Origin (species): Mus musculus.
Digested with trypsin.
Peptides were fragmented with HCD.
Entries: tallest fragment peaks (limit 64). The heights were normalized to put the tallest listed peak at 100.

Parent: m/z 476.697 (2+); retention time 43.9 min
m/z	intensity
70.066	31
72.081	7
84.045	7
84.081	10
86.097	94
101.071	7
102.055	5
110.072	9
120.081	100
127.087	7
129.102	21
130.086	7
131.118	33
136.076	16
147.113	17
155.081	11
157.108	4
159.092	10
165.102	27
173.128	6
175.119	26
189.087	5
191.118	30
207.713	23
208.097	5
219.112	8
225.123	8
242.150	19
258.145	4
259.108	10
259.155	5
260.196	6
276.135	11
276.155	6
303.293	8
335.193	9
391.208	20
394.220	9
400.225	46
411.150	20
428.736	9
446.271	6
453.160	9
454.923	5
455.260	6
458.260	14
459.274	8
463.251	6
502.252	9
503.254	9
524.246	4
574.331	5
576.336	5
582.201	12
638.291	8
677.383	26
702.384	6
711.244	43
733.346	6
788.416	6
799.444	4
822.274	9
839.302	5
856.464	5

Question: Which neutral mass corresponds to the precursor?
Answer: It is 951.379 Da, since (m/z − 1.00728) × 2 gives that value.

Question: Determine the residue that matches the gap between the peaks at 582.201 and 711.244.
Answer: Subtraction gives 129.043, which matches the residue mass of glutamate (E) (129.043).

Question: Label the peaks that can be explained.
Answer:
175.119 y1
453.160 y3
582.201 y4
711.244 y5
839.302 y6
242.150 b2
157.108 y1-H2O
822.274 y6-NH3
411.150 y6-H2O 2+
225.123 b2-NH3
84.045 imm(E-H2O)
86.097 imm(L/I)
101.071 imm(Q)
102.055 imm(E)

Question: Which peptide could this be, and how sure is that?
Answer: LQEEC[Methylthio]ER (98%)

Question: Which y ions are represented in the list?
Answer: y1, y3, y4, y5 and y6.

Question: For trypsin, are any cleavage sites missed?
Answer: None were missed.

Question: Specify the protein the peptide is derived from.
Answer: Mitotic spindle assembly checkpoint protein MAD1 (Mad1l1, Q9WTX8), residues 564 to 570.